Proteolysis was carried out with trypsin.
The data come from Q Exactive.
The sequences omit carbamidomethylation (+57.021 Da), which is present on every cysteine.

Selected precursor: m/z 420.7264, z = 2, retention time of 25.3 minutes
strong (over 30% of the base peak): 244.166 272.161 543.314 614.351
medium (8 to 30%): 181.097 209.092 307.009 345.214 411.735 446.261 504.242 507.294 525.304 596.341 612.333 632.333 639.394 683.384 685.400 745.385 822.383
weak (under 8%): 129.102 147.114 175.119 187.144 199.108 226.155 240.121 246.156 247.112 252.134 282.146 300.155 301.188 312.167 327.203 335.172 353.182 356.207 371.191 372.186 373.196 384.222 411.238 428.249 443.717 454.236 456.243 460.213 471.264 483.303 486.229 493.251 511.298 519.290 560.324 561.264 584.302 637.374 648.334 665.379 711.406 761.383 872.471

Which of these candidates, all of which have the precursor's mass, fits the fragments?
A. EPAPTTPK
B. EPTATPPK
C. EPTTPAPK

A. Matched ions (b and y): 9 for A, 5 for B and 5 for C.

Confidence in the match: 99%
Peak identities: 129.10: y1-H2O; 147.11: y1; 199.11: a2; 209.09: b2-H2O; 226.16: y2-H2O; 244.17: y2; 272.16: y5++; 282.15: internal PTT-H2O; 300.16: internal PTT; 327.20: y3-H2O; 345.21: y3; 356.21: y7++; 371.19: internal APTT; 428.25: y4-H2O; 446.26: y4; 525.30: y5-H2O; 543.31: y5; 596.34: y6-H2O; 614.35: y6; 711.41: y7